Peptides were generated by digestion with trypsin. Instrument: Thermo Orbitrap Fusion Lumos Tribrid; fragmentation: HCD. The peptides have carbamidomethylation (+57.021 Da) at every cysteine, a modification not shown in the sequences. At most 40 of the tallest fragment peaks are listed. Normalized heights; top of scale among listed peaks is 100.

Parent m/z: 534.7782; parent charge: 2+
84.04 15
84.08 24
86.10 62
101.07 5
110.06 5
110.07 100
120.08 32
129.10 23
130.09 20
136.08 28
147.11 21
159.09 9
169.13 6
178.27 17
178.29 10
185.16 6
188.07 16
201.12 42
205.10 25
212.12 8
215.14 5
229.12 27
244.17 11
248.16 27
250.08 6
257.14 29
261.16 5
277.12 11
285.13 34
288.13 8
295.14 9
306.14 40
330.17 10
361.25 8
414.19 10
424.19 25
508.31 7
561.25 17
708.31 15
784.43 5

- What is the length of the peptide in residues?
  Number of residues: 8.

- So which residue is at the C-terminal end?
  Lysine [K].

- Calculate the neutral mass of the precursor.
  It comes to 1067.542 Da, via (m/z − 1.00728) × 2.

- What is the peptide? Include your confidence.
  HFFEFLTK
Probability: 99%

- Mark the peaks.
  84.04 immonium E-H2O, 84.08 immonium K-NH3, 86.10 immonium L/I, 110.07 immonium H, 120.08 immonium F, 129.10 y1-H2O, 130.09 y1-NH3, 147.11 y1, 215.14 int. LT, 248.16 y2, 257.14 a2, 261.16 int. FL, 277.12 int. FE, 285.13 b2, 295.14 int. FF, 361.25 y3, 414.19 b3-H2O, 424.19 int. FFE, 508.31 y4, 561.25 b4, 708.31 b5

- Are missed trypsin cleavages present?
  Zero.

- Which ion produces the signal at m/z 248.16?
  m/z 248.16 represents y2, namely the last 2 residues (TK), charge 1+.